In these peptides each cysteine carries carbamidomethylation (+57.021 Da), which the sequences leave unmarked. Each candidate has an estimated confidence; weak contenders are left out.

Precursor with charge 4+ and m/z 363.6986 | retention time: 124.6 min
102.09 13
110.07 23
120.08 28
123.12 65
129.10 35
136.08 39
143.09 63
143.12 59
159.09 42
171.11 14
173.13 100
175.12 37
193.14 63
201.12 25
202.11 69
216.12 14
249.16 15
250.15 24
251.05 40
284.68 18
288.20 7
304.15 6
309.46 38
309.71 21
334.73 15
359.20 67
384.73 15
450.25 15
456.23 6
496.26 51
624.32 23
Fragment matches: {"y1+": 175.12, "y3+": 359.20, "y4+": 496.26, "y5+": 624.32, "y7++": 456.23, "b2+": 201.12, "y5-NH3++": 304.15, "a2+": 173.13, "immonium H": 110.07, "immonium W": 159.09}
Assignment: SLAVGLTWQHPSR
Posterior probability: 0.99
Mods: none
Precursor error: -1.9 ppm
Bond coverage: 6 of 12
Precursor neutral mass: 1450.765 Da

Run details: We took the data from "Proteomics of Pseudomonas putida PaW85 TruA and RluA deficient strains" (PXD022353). Derived from Pseudomonas putida KT2440. Recorded for this sample: strain: PaW85 (KT2440 isogenic); material: whole cells; genotype: rluA deletion; medium: M9 glucose + casamino acids; time: mid-log phase. Digestion: trypsin. Measurements were performed with LTQ Orbitrap XL as the instrument.